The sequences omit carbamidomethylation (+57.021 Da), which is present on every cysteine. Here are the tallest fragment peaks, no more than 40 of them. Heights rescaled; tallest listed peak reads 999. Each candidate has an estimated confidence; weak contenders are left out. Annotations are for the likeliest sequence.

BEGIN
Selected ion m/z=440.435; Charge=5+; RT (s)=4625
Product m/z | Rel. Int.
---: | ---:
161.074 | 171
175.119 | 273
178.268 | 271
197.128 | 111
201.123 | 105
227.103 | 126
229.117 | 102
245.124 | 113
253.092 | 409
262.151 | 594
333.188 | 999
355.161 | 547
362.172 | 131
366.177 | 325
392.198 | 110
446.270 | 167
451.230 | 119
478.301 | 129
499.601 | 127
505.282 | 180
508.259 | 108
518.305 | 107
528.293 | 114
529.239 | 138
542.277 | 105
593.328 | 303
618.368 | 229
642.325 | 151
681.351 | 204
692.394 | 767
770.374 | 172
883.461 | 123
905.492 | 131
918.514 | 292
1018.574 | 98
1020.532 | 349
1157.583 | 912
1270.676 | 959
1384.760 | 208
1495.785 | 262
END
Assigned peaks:
- y3, 333.188
- b10, 1270.676
- b9, 1157.583
- y2, 262.151
- int. PQE, 355.161
- b2, 253.092
- b8, 1020.532
- b3, 366.177
- y1, 175.119
- b12, 1495.785
- b6, 770.374
- y4, 446.270
- b5, 642.325
- b4, 529.239
- b7, 883.461
- y2-17, 245.124
- b13^3, 542.277
Peptide: DHLYLQLHHLPQEQLASR (prob. 99%)
Mods: none
Calculated monoisotopic mass: 2197.1392 Da
Intensity explained: 61%
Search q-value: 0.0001
Protein: succinate dehydrogenase (g.20517, A0A1B6EZ12)
Location: 23-40
Observed mass: 2197.139 Da
Order taken from the database: D1-H2, P11-Q12

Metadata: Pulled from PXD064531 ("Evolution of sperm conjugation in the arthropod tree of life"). Recorded for this sample: organism: Cuerna striata; material: spermatostyles (pooled from several males); extract: SDS-PAGE gel slice, in-gel tryptic digest; fraction: gel slice 3. The digestion used trypsin. Analysis was carried out on Orbitrap Fusion Lumos.